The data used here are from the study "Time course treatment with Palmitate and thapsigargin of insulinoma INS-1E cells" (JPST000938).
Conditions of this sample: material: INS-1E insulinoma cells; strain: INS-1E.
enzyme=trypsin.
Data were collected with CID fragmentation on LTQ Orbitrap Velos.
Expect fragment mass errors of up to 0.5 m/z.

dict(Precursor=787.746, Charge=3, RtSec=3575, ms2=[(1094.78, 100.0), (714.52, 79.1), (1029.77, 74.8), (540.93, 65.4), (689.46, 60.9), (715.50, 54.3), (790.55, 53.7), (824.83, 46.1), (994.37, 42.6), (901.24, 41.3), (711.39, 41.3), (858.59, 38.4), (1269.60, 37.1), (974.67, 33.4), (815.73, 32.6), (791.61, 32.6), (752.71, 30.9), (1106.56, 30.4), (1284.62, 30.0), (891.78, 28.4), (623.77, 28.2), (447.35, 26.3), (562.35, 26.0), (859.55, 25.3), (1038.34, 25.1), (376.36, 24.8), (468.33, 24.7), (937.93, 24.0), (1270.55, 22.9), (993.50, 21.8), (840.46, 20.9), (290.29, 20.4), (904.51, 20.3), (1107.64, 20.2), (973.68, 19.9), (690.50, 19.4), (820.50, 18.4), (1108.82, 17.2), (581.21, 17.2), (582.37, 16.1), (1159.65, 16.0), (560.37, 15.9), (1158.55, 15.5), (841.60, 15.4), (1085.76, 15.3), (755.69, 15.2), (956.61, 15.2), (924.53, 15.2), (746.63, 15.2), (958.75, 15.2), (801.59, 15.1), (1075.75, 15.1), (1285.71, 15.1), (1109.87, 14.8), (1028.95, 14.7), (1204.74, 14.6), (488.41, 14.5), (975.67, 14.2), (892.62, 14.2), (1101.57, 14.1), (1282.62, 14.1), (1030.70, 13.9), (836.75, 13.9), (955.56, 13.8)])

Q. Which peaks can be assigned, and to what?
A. y4 = 488.41, y6 +PE = 714.52, y7 +S = 801.59, y8 +G = 858.59, y9 +D = 973.68, y10 +Q = 1101.57, y11 +G = 1158.55, y17++ = 901.24, y19++ +AL = 993.50, b1 +[iTRAQ8plex]-A = 376.36, b2 +A = 447.35, b3 +L = 560.37, b4 +E = 689.46, b5 +T = 790.55, b7 +PS = 974.67, b8 +T = 1075.75, b12++ = 752.71, b14++ +GS = 824.83, y9-H2O = 955.56, b14-H2O++ = 815.73, b7-H2O or y9-NH3 = 956.61, b4 iso1 = 690.50, b5 iso1 = 791.61, y8 iso1 = 859.55, b7 iso1 = 975.67

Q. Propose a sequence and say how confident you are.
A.
* [iTRAQ8plex]-AALETPSTQGQDGSPESLIR [99%]

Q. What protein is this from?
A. Cullin-9 (Cul9, A0A0G2K652, Rattus norvegicus), residues 926 to 945 (shared; other genes: 1).

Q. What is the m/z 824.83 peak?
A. For m/z 824.83, the assignment is b14++: the first 14 residues (AALETPSTQGQDGS), charge 2+.